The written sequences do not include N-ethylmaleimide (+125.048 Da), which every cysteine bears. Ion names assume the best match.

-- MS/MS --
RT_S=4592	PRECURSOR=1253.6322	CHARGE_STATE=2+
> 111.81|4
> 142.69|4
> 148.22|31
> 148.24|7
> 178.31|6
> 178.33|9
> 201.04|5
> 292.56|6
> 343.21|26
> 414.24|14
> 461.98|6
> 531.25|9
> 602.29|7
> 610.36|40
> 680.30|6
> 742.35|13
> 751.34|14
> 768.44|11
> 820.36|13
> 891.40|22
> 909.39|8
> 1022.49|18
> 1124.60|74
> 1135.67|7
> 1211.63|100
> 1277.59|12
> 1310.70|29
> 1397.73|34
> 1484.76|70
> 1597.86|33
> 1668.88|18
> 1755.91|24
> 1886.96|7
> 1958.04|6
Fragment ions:
y3 +PAR: 343.21
y4 +A: 414.24
y6 +PV: 610.36
y12: 1124.60
y13 +S: 1211.63
y14 +V: 1310.70
y15 +S: 1397.73
y16 +S: 1484.76
y17 +I: 1597.86
y18 +A: 1668.88
y19 +S: 1755.91
y20 +M: 1886.96
b8: 751.34
b11 +SAI: 1022.49
b6-H2O: 531.25
b7-H2O: 602.29
b9-H2O: 820.36
b10-H2O: 891.40
Best match: AAAFTSAMSAISSVSPASTSAPVAPAR
Confidence: 0.99
Other candidates: none
PTMs: none; Calculated mass: 2505.2533 Da; Share of listed intensity explained: 80%; Bond coverage: 12 of 26; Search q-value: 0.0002; Neutral mass: 2505.250 Da

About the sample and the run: The study's record names Yarrowia lipolytica and Rhodotorula toruloides. Recorded for this sample: strain: IFO0880; material: cells; method: label-free data-dependent acquisition, Orbitrap Fusion Lumos. Digested with trypsin. MS2 fragmentation method: HCD.